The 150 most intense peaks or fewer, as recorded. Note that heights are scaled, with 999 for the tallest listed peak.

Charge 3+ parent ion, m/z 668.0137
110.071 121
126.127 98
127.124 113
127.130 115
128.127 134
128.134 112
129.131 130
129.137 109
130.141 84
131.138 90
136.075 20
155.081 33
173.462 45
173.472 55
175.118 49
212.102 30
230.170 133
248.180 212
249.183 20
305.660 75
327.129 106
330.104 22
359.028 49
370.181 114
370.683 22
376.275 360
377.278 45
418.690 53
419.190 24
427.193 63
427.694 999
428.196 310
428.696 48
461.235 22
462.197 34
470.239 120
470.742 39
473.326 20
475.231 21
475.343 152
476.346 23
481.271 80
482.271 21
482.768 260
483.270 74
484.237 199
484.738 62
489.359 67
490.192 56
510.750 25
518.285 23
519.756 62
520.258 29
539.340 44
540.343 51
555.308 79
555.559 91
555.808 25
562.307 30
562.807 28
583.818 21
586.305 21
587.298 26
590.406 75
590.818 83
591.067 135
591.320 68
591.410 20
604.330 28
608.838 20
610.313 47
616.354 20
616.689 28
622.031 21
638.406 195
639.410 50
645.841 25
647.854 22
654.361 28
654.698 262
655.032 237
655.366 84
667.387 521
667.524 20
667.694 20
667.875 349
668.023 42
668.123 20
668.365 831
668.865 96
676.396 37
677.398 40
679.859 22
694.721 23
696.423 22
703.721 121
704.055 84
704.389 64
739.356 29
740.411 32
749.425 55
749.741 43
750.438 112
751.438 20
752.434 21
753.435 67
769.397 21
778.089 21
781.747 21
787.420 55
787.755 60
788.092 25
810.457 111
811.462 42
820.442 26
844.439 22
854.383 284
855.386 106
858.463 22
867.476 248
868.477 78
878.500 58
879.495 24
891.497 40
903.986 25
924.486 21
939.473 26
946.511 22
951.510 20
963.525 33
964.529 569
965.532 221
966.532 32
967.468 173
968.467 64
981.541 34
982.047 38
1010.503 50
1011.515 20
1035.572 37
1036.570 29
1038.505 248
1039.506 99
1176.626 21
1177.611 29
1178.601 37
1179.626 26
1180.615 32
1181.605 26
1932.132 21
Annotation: y1 +K[+229.1629] (376.275), y2 +V (475.343), y3 +Y (638.406), y4 +D (753.435), y5 +G (810.457), y6 +G (867.476), y7 +P (964.529), y7^2+ (482.768), y8 +A (1035.572), y8^2+ (518.285), b3 +[+229.1629]-GGH (481.271), b4 +E (610.313), b4^2+ (305.660), b5 +E (739.356), b5^2+ (370.181), b6 +D (854.383), b6^2+ (427.694), b7 +L (967.468), b7^2+ (484.237), b8 +A (1038.505), b8^2+ (519.756), y7-18 (946.511), b6-18^2+ (418.690), b7-18^2+ (475.231), b8-18^2+ (510.750), a7 (939.473), a8 (1010.503), int(PG) (155.081), int(PGG) (212.102), int(PGGD) (327.129), int(PGGDY) (490.192), imm(H) (110.071), imm(Y) (136.075), whole tag (230.170), reporter (126.127), reporter (127.124), reporter (127.130), reporter (128.127), reporter (128.134), reporter (129.131), reporter (129.137), reporter (130.141), reporter (131.138), b5^2+ isotope (370.683), y1 isotope (377.278), b6-18^2+ isotope (419.190), b6^2+ isotope (428.196), b6^2+ 2nd isotope (428.696), y2 isotope (476.346), b3 isotope (482.271), y7^2+ isotope (483.270), b7^2+ isotope (484.738), b8^2+ isotope (520.258), y3 isotope (639.410), y5 isotope (811.462), b6 isotope (855.386), y6 isotope (868.477), y7 isotope (965.532), y7 2nd isotope (966.532), b7 isotope (968.467), a8 isotope (1011.515), y8 isotope (1036.570), b8 isotope (1039.506)
Potential peptides:
- [+229.1629]-GGHEEDLAPGGDYVK[+229.1629] | 99%
Modifications: a TMT 6/10/11-plex tag on the N-terminus and a TMT 6/10/11-plex tag on K15 | Elemental formula: C82[13C]8H138N20[15N]2O29 | Precursor mass error: -0.8 ppm | Bonds covered: 12 of 14 | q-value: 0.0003 | Protein's organism: Chaetomium thermophilum | Measured neutral mass: 2001.019 Da | Stretches of unproven order: G1-H3

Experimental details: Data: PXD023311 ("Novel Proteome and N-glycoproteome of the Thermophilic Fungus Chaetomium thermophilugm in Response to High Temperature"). The sample is from Thermochaetoides thermophila. Experimental condition: strain: CGMCC 3.17990; material: mycelium; medium: CCM medium; time: 3 days growth; temperature: 30, 50 and 55 °C mixed in one TMT set; fraction: 1. The digestion used trypsin. Spectra were recorded on Q Exactive Plus using HCD fragmentation.